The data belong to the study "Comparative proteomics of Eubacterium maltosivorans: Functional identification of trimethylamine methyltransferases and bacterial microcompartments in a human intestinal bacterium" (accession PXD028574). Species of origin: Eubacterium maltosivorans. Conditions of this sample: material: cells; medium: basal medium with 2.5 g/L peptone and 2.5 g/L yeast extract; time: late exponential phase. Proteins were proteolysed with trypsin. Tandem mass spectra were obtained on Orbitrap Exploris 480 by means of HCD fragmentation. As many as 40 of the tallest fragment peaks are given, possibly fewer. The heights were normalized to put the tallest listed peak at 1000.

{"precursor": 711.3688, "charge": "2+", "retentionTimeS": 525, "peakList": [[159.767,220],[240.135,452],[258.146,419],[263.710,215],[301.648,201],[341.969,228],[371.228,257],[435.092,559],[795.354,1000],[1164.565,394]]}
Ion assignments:
y7: 795.35
b3: 258.15
b4: 371.23
b3-H2O: 240.14
Interpretation: ASVIQKPGSYDEK, strong, 90%
Chemical formula: C62H100N16O22 | Theoretical neutral mass: 1420.7198 Da | Explained intensity: 54% | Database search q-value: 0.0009 | Protein: Pyridine nucleotide-disulfide oxidoreductase (CPZ25_009030, A0A4P9C7M9) | Protein's organism: Eubacterium maltosivorans | Neutral mass: 1420.723 Da | Stretches of unproven order: A1-V3, Q5-K6, P7-K13